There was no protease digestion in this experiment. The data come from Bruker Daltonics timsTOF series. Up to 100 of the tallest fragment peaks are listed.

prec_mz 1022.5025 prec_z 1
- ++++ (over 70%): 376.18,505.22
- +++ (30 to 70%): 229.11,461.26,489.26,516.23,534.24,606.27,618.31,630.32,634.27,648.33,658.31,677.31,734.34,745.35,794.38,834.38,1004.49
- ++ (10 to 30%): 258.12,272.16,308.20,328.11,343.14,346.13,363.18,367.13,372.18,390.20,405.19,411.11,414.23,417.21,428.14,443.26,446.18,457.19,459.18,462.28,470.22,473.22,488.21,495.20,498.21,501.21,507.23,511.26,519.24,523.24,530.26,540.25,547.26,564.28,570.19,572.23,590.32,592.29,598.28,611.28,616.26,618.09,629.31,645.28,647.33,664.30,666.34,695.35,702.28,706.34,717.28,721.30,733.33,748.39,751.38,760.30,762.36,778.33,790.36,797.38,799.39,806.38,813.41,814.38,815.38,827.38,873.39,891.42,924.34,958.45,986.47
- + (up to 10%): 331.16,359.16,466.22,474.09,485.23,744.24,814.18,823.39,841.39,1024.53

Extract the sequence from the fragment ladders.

Precursor m/z = 1022.5025, charge = 1+, neutral mass = 1021.495 Da.

The y ions, taken from the C-terminus, build up from water plus a proton (19.018):
y 405.19: +386.17 = a gap that this step does not resolve
y 534.24: +129.05 = E
y 647.33: +113.09 = L/I
y 794.38: +147.05 = F
Delta (MH+ - last y): 228.12 = a gap that could be D + L/I, or E + V

From the N-terminus, the b series, with one proton (1.007) as its origin:
b2 229.11: +228.10 = a gap that could be D + L/I, or E + V, or M + P, or N + N
b3 376.18: +147.07 = F
b4 489.26: +113.08 = L/I
b5 618.31: +129.05 = E
b6 733.33: +115.02 = D
b7 834.38: +101.05 = T
b8 891.42: +57.04 = G
Spacing between the final b ion and MH+ minus water: 113.07 = L/I

Result: [gap 228.10]FLEDTGL, incomplete where a mass is shown. Mass does not tell L from I, so L stands for either.

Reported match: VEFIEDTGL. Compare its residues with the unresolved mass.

VE weighs 228.111, for the gap of 228.10.
Total: 1021.497 Da calculated, 1021.495 Da from the precursor.

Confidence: 0.98
Peak assignments: {"b3": 376.18, "internal-FIED": 505.22, "b7": 834.38, "y5-H2O": 516.23, "b4": 489.26, "parent-H2O": 1004.49, "y5": 534.24, "b5": 618.31, "y7": 794.38, "b2": 229.11, "b8-H2O": 873.39, "internal-EFIE": 519.24, "internal-EFI-H2O": 372.18, "b6": 733.33, "internal-EFI": 390.20, "y6-H2O": 629.31, "a7": 806.38, "a5": 590.32, "y6": 647.33, "y4": 405.19, "y3-H2O": 272.16, "b8": 891.42}